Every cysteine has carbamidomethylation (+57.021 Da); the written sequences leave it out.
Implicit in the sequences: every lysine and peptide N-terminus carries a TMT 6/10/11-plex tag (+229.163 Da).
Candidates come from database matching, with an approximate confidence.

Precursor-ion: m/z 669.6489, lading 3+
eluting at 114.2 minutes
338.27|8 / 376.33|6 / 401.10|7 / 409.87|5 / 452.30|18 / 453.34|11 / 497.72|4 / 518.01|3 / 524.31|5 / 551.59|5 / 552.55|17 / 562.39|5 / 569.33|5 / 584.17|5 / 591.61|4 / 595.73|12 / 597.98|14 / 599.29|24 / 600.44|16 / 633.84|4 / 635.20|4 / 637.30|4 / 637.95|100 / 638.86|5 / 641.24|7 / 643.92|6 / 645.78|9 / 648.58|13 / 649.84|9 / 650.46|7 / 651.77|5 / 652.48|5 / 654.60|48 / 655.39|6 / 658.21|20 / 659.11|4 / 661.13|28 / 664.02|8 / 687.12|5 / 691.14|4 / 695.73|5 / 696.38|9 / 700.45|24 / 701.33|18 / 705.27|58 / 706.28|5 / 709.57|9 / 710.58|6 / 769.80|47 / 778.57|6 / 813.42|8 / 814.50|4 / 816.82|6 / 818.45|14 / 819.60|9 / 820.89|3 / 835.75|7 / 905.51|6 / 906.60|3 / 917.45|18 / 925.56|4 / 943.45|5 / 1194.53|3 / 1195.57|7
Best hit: DGTDSLSCELTFNYR, probability 99%
Modified residues: only the fixed ones; Chemical formula: C82[13C]4H132N21[15N]O31S; Precursor error: -0.3 ppm; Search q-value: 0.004; Protein match: Uncharacterized protein (H60a, Q3TM01); Protein positions: 30-44; Species: Mus musculus; Neutral mass: 2005.925 Da; Cleavage: one end was not made by the enzyme; Order not shown by the fragments: D1-S5, C8-E9, Y14-R15
Peak annotations:
- y2, 338.27
- y3, 452.30
- b8-H2O^2, 524.31
- y9^2, 595.73
- b9^2, 597.98
- y4, 599.29
- y10^2, 651.77
- b10^2, 654.60
- y5, 700.45
- b5 or b11^2, 705.27
- b12-H2O^2, 769.80
- b12^2, 778.57
- y6, 813.42
- y6+i, 814.50
- b6, 818.45
- b6+i, 819.60
- b7, 905.51
- b7+i, 906.60
- b9, 1194.53

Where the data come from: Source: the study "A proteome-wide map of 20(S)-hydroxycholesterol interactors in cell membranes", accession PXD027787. The sample comes from Mus musculus. For digestion, trypsin was used. Fragmentation was carried out by CID. Fragment m/z values are accurate only to about 0.5.